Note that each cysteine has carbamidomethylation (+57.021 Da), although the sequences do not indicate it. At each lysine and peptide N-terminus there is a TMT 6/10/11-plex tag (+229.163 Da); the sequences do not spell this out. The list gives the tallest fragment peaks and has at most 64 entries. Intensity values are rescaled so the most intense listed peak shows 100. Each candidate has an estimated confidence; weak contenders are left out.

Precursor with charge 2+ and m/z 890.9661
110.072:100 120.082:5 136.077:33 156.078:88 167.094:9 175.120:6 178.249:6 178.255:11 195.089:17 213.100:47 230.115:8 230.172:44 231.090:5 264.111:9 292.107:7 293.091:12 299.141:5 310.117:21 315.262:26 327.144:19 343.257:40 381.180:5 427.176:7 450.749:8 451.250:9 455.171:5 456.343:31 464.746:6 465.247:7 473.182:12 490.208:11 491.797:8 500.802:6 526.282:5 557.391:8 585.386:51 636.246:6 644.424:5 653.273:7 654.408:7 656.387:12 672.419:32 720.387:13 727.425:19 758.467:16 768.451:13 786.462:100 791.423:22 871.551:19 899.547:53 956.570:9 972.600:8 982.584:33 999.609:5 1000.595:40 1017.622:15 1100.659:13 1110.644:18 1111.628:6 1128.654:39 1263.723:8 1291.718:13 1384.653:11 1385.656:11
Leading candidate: ILESNLTQYYNGH
Est. probability: 0.99
Molecular formula: C77[13C]4H122N19[15N]O25
Calculated monoisotopic mass: 1779.8995 Da
Error: +10.2 ppm
Backbone bonds with an ion: 12 of 12
Protein: Outer membrane efflux protein (Dhaf_4480, B8FWI3)
Position in protein: 94-106
Taxon: Desulfitobacterium hafniense
Observed mass: 1779.918 Da
Termini: one end was not made by the enzyme
Labelled peaks:
imm. H	110.072
imm. Y	136.077
y1	156.078
y2-H2O	195.089
y2	213.100
int(TQ)	230.115
tag ion	230.172
y3-NH3	310.117
a1	315.262
y3	327.144
b1	343.257
b2	456.343
y4-NH3	473.182
y4	490.208
a3	557.391
b3	585.386
y5-NH3	636.246
a4	644.424
y5	653.273
b4-H2O	654.408
b4	672.419
a5	758.467
b5-H2O	768.451
b5	786.462
a6	871.551
b6	899.547
a7	972.600
b7-H2O	982.584
b7	1000.595
a8	1100.659
b8-H2O	1110.644
b8-NH3	1111.628
b8	1128.654
a9	1263.723
b9	1291.718

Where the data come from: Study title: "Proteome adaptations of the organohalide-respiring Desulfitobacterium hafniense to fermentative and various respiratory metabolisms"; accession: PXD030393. In terms of species, the sample is from Desulfitobacterium hafniense DCB-2. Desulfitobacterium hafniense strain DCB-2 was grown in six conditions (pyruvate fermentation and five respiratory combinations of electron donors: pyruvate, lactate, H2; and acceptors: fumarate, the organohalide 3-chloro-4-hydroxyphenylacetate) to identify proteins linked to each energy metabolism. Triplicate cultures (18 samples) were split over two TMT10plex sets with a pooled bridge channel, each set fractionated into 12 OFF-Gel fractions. Cleavage enzyme: trypsin. Acquisition: HCD on Orbitrap Fusion Lumos.